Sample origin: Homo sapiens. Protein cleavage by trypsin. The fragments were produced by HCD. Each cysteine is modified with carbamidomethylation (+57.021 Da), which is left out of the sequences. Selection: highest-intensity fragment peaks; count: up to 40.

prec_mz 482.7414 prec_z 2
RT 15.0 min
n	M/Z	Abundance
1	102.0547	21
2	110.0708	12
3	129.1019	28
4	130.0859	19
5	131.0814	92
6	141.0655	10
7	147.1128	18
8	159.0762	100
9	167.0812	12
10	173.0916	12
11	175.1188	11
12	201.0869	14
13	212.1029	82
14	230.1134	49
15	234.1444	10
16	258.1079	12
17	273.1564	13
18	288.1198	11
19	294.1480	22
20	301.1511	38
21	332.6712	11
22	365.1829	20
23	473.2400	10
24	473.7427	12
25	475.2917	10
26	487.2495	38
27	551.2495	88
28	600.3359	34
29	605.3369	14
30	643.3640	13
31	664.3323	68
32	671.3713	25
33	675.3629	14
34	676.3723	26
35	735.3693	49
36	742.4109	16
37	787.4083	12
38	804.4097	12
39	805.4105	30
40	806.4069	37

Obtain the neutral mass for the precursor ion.
963.468 Da, i.e. (m/z − 1.00728) × 2.

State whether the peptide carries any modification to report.
Yes. Modification entry: oxidation on M9.

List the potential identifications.
ASAALGEAM[+15.9949]K (99%)

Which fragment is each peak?
147.1128 y1, 294.1480 y2, 365.1829 y3, 551.2495 y5, 664.3323 y6, 332.6712 y6++, 735.3693 y7, 806.4069 y8, 159.0762 b2, 230.1134 b3, 301.1511 b4, 129.1019 y1-H2O, 130.0859 y1-NH3, 487.2495 y5-CH4SO, 600.3359 y6-CH4SO, 671.3713 y7-CH4SO, 742.4109 y8-CH4SO, 141.0655 b2-H2O, 212.1029 b3-H2O, 131.0814 a2, 273.1564 a4, 173.0916 int(EA-CO), 201.0869 int(EA), 258.1079 int(GEA), 102.0547 Imm-E

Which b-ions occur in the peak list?
b2, b3 and b4.

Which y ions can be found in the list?
y1, y2, y3, y5, y6, y7 and y8.

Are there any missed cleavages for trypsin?
None.

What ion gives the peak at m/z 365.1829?
m/z 365.1829 is labelled y3, which refers to the last 3 residues (AMK), charge 1+.